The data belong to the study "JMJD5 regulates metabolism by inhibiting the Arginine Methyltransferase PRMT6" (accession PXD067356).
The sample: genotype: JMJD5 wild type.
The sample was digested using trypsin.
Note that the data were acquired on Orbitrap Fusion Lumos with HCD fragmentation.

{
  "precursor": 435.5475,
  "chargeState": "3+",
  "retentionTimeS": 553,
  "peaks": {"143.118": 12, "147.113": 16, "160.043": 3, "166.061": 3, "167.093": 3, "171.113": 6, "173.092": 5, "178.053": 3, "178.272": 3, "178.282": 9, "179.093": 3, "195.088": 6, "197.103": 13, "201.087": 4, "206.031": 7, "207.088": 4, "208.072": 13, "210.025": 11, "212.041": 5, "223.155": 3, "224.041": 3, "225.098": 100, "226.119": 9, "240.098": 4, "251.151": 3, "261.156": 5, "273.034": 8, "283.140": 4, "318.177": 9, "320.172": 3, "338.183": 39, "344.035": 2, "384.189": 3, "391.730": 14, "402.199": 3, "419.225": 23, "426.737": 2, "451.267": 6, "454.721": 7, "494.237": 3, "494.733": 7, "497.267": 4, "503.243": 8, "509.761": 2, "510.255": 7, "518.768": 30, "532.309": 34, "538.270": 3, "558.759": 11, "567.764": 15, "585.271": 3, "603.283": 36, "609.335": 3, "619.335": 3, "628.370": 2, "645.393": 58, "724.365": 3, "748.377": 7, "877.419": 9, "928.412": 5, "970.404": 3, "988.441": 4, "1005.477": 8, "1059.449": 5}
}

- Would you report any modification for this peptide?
  No, none.

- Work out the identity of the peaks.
  143.118 [a2], 147.113 [y1], 171.113 [b2], 494.237 [y8-H2O++], 494.733 [y8-NH3++], 503.243 [y8++], 558.759 [y9-H2O++], 567.764 [y9++], 603.283 [y10++], 619.335 [y5], 748.377 [y6], 877.419 [y7], 1005.477 [y8]

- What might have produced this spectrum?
  VAEQEERQGMK (0.99)
Looks chimeric with: SHIITGNK (2+), giving 225.098 [b2], 261.156 [y2], 318.177 [y3], 338.183 [b3], 419.225 [y4], 451.267 [b4], 532.309 [y5], 609.335 [b6], 645.393 [y6]